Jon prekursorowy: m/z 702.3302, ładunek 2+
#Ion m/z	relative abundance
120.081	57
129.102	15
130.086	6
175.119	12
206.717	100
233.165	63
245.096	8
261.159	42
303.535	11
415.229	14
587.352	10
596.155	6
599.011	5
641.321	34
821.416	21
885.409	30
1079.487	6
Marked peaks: 415.229 = y4 | 641.321 = y6 | 885.409 = y8 | 261.159 = b2 | 129.102 = y1-18 | 130.086 = y1-17 | 821.416 = y8-64 | 233.165 = a2 | 245.096 = internal-PM[Oxidation] | 120.081 = imm F
First choice: FLEEPM[Oxidation]PEGPNK
Reliability: 0.90
Mods: oxidation on M6
Calculated mass: 1402.6439 Da
Matched intensity: 66%
Bond coverage: 4 of 11
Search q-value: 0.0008
Protein: Tungsten-containing aldehyde ferredoxin oxidoreductase (aor, Q51739)
Observed mass: 1402.646 Da

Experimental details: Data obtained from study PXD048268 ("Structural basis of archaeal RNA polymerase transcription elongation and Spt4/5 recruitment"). Sample from Pyrococcus furiosus. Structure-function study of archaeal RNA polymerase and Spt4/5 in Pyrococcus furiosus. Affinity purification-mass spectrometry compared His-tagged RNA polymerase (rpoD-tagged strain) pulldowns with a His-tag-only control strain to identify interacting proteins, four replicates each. Protease for the digest: trypsin. Spectra from Q Exactive HF.